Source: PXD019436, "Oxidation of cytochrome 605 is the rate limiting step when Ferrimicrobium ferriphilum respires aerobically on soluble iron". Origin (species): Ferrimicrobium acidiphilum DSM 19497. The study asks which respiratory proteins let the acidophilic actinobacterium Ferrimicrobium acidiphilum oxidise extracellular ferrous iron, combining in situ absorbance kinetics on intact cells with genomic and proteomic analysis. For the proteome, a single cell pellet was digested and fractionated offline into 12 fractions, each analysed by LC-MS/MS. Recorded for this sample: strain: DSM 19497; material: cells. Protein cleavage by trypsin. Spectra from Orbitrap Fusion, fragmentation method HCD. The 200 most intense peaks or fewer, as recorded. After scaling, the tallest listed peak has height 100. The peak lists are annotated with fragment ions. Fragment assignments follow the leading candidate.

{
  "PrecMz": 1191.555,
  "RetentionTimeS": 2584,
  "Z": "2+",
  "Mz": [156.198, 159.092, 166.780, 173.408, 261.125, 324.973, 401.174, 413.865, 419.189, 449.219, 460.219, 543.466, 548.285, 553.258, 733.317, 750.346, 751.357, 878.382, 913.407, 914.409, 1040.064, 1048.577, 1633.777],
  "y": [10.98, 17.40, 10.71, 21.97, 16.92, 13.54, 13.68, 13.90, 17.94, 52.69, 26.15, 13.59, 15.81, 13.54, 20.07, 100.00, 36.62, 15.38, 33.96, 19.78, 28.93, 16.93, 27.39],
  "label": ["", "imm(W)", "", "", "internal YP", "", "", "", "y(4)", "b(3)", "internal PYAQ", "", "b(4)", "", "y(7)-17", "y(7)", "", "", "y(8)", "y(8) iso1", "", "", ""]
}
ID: VYWVLNGYTTSANYPYAQSAN
Match confidence: 90%
Mods: none; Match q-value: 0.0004; Protein's organism: Ferrimicrobium acidiphilum